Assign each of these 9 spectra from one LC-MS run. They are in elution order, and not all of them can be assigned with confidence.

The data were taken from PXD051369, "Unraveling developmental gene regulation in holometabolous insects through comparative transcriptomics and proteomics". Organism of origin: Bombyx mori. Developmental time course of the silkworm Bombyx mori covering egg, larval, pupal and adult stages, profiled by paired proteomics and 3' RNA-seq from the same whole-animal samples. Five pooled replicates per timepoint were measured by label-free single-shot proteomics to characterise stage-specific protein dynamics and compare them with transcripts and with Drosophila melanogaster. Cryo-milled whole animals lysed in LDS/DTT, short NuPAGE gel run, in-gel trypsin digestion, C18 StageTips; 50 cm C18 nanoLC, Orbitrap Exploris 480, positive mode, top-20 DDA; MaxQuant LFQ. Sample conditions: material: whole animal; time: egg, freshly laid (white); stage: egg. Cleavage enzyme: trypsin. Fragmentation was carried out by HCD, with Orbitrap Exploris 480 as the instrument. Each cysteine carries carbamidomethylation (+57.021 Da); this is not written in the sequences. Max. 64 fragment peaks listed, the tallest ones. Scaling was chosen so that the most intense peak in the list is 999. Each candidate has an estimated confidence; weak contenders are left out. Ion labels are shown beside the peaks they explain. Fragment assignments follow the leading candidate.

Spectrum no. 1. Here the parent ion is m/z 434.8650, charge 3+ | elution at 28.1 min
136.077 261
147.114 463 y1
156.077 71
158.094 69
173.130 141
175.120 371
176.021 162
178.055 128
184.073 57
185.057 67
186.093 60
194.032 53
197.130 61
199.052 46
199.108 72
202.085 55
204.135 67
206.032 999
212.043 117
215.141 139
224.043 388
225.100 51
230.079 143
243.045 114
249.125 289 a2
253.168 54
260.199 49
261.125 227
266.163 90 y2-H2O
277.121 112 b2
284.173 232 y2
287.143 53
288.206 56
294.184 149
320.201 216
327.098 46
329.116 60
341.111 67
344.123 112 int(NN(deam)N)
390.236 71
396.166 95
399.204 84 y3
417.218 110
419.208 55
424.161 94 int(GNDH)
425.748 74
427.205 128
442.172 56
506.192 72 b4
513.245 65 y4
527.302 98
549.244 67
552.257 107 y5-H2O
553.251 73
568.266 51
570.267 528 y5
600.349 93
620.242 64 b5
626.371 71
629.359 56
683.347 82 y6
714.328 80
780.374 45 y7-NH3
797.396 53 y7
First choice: FENN(deam)NLGNDHK
Certainty: 55%
Not ruled out: FEN(deam)NNLGNDHK (prob. 45%)
Same sequence; the site is what is uncertain.

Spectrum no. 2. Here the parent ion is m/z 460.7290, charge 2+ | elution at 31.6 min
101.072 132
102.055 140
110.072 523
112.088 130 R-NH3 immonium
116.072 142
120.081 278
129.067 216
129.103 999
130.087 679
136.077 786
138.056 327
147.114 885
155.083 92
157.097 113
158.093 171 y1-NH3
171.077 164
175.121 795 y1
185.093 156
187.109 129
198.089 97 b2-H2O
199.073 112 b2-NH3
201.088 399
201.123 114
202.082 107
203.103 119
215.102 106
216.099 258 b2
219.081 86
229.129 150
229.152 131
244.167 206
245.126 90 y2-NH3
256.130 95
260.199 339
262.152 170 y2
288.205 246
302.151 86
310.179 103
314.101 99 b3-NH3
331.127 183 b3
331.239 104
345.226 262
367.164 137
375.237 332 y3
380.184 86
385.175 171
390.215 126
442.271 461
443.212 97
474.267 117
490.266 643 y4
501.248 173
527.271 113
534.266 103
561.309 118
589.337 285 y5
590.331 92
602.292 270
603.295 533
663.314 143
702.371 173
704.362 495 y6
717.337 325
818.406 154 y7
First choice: TNDVDISR via the M+1 peak
Certainty: 90%

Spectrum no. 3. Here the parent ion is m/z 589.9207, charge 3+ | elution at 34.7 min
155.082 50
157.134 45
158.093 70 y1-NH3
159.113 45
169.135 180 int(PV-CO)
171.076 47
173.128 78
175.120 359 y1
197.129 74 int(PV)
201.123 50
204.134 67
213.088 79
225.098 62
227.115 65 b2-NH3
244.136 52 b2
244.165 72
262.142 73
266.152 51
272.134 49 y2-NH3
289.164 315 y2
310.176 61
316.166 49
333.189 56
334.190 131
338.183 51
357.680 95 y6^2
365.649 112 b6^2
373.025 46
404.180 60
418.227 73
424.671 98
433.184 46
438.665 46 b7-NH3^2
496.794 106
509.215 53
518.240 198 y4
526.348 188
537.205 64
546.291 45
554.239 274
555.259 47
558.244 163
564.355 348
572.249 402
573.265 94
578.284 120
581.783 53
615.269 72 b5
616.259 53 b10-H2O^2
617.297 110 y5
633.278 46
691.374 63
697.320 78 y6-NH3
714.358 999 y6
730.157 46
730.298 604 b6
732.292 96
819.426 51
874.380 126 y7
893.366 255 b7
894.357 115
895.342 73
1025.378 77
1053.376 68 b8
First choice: SRCPNDYCPVNDNR via the M+1 peak
Certainty: 99%

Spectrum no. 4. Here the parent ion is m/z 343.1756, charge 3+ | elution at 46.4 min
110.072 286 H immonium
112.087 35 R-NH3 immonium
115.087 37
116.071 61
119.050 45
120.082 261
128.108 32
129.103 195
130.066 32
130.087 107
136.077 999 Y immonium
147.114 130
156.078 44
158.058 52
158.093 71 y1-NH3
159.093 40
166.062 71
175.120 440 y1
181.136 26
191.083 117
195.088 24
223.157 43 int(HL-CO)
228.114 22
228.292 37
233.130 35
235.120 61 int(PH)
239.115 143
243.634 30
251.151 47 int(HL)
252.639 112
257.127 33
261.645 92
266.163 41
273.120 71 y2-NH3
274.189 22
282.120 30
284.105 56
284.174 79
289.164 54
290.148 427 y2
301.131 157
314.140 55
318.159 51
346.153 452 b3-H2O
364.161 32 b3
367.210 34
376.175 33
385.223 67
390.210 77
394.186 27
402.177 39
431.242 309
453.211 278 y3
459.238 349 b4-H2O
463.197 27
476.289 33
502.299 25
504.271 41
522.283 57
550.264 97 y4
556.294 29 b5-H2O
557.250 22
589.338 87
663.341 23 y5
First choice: EPHLPYDR via the M+1 peak
Certainty: 99%

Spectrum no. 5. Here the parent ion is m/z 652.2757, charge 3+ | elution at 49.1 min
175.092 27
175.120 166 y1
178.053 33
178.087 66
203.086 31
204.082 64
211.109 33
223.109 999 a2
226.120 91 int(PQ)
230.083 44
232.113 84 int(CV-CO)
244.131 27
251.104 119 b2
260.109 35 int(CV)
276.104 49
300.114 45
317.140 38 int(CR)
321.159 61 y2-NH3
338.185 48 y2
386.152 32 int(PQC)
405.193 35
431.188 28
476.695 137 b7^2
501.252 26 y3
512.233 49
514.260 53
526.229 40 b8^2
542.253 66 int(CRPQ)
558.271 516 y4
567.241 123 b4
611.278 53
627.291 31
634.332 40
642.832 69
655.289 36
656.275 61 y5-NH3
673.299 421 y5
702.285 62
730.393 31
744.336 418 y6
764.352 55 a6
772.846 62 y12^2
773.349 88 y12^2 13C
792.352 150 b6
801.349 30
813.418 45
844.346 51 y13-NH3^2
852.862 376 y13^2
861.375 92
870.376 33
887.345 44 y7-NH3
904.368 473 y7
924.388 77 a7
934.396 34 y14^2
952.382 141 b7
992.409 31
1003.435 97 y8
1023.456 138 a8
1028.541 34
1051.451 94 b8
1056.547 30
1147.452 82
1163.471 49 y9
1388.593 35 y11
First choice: SYCRPQCVCAN(deam)GYYR
Certainty: 99%

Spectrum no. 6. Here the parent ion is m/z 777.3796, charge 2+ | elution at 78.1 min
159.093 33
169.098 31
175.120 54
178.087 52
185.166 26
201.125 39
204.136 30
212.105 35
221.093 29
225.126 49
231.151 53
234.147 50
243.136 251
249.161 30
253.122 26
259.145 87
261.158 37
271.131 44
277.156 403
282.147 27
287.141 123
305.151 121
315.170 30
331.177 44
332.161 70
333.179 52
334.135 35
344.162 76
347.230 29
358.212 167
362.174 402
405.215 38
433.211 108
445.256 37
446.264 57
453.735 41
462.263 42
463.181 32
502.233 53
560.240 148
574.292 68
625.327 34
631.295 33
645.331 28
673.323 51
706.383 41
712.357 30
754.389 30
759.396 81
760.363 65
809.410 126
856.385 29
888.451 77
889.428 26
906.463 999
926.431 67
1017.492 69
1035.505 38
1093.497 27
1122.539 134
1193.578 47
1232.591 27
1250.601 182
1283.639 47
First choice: unidentified

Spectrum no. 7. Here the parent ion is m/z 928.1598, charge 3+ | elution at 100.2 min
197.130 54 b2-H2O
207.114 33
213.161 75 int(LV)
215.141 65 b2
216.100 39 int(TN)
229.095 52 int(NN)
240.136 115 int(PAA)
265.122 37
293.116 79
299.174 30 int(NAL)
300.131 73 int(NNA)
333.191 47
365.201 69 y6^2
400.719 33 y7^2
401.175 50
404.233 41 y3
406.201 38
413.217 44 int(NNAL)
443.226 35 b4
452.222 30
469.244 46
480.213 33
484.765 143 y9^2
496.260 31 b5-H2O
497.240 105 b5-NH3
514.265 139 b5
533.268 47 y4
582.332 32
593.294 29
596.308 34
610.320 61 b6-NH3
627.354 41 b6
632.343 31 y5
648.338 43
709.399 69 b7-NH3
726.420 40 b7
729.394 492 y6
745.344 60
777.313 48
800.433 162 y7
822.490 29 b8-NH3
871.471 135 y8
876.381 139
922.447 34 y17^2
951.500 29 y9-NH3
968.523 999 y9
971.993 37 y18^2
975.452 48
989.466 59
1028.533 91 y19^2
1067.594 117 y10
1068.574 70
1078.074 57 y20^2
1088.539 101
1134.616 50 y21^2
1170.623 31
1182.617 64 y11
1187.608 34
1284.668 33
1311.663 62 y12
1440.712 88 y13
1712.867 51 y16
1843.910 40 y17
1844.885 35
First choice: LTNNALVLVMGSKEEDVPAAPVEQTR via the M+1 peak
Certainty: 99%

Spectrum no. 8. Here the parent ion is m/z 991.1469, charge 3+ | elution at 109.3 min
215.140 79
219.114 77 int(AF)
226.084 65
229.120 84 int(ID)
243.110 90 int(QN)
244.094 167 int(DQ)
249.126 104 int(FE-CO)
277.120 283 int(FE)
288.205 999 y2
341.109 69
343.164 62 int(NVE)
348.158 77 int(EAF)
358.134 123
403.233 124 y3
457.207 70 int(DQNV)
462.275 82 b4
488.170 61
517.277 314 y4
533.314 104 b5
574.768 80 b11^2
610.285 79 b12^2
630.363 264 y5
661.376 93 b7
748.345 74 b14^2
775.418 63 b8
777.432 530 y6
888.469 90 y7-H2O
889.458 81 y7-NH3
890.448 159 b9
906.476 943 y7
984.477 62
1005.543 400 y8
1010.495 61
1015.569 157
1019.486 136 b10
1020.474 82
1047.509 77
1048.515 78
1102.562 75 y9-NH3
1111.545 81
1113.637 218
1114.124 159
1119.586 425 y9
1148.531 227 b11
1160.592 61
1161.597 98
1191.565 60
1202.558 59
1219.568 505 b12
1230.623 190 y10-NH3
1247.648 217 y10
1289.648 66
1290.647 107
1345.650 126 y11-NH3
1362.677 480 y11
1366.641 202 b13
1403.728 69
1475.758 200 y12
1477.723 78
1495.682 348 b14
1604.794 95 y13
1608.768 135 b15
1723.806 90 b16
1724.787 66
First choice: KYGLAGANDEEAFEIDQNVEFLNDIR via the M+1 peak
Certainty: 99%

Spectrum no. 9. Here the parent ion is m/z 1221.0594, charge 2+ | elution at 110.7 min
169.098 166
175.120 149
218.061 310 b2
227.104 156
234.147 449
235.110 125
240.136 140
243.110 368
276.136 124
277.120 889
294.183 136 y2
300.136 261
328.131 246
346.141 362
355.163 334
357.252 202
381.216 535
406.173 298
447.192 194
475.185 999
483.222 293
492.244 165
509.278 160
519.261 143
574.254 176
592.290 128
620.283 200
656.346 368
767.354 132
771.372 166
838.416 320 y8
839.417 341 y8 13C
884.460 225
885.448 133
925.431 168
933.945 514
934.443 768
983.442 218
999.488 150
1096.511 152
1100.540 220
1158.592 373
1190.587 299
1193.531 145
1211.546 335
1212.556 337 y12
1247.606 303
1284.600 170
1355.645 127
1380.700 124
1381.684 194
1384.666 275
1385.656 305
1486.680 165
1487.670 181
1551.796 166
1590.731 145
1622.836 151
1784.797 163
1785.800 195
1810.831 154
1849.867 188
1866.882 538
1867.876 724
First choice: GCLPAMGYSFAAGTTDGPGAFDFK via the M+3 peak
Certainty: 35%
Not ruled out: DNEGRDQELVREM(ox)CLNQYR (prob. 20%)
Another sequence also explains some of the peaks.